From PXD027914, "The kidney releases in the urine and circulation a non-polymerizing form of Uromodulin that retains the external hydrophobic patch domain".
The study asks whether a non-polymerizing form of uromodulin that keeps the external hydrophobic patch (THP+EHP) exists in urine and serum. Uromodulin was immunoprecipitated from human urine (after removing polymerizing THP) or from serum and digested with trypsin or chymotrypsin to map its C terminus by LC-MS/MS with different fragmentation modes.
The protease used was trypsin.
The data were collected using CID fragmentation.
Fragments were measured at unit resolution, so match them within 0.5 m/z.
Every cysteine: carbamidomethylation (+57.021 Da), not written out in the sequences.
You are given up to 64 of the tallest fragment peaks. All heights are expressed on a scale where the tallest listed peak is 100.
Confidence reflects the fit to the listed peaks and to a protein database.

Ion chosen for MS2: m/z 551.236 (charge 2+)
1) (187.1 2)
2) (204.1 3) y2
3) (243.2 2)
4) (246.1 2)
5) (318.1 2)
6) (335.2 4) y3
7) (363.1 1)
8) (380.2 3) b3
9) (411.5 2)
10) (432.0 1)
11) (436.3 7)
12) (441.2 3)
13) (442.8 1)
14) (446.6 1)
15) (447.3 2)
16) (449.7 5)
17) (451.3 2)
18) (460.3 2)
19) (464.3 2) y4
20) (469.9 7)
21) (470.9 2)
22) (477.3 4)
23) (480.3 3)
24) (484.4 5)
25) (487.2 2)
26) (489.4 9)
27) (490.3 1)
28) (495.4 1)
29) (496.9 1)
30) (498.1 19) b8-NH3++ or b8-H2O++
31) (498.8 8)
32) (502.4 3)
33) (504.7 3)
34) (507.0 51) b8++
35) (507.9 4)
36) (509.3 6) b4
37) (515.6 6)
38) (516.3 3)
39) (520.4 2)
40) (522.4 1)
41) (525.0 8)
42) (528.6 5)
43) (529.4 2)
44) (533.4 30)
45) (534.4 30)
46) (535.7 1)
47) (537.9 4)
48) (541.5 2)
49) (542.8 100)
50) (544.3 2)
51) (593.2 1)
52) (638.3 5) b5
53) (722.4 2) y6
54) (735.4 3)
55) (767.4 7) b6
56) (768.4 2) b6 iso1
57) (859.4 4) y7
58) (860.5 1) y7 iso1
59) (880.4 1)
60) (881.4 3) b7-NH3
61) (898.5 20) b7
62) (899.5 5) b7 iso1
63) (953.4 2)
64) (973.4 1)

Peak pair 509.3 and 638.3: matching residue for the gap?
The observed gap, 129.0, agrees with the residue mass of glutamate (E), 129.0.

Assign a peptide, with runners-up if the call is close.
KNHEEEMNA - 99%

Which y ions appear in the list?
y2, y3, y4, y6 and y7.

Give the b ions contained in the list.
b3, b4, b5, b6, b7 and b8.